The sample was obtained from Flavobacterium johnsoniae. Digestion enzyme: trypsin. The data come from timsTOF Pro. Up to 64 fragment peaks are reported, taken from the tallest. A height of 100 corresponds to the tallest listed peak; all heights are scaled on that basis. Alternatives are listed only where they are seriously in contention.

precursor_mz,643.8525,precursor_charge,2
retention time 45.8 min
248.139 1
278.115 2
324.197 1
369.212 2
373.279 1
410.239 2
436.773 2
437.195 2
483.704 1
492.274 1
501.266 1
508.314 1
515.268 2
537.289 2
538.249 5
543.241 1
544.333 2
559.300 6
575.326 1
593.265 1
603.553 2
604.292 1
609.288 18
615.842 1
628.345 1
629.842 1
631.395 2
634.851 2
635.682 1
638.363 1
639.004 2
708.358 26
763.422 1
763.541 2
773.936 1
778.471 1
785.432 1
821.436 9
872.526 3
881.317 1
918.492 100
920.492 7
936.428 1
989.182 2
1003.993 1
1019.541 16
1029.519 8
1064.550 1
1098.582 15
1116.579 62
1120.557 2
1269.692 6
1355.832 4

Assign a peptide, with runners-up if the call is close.
GIPTPLVATMMR (99%)

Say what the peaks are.
b4 = 369.21 | y3 = 437.20 | y9-H2O^2+ = 501.27 | int. PTPLV = 508.31 | y4 = 538.25 | y5 = 609.29 | parent-H2O^2+ = 634.85 | y6 = 708.36 | y7 = 821.44 | y8 = 918.49 | y9 = 1019.54 | y10-H2O = 1098.58 | y10 = 1116.58

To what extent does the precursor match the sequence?
Against the calculated m/z of 643.8516, the error is +1.4 ppm.

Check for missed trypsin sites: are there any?
It has none.

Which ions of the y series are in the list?
y3, y4, y5, y6, y7, y8, y9 and y10.

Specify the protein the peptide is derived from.
Helicase HerA-like C-terminal domain-containing protein (SAMN05444388_11114, A0A1M5T770), residues 394 to 405.